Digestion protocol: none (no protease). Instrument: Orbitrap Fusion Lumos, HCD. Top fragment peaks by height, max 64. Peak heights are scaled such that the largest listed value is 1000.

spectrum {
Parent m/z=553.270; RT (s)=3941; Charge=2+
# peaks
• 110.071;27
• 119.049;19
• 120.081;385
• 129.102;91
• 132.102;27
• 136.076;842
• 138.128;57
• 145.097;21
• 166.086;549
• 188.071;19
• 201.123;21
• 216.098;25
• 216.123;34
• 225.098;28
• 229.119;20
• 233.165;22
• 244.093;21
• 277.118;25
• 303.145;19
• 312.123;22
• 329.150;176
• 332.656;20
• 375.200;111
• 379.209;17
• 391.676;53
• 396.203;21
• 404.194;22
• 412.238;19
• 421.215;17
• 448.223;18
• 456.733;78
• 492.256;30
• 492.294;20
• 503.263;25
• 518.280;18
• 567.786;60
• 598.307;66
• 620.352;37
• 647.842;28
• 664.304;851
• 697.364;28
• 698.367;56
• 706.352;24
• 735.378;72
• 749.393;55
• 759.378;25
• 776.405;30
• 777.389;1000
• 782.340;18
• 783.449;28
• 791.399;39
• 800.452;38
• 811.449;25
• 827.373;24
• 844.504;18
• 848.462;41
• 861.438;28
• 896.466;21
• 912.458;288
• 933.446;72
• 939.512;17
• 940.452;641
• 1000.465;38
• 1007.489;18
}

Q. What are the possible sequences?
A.
1) ATYRGDIYF (confidence 0.99)

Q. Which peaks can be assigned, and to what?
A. {"Imm-F": 120.081, "Imm-Y": 136.076, "a(2)": 145.097, "y(1)": 166.086, "DI-CO internal": 201.123, "DI internal": 229.119, "y(2)": 329.150, "b(6)^2": 332.656, "b(4)": 492.256, "b(6)": 664.304, "a(7)": 749.393, "b(7)-H2O": 759.378, "b(7)": 777.389, "a(8)": 912.458, "y(7)": 933.446, "b(8)": 940.452}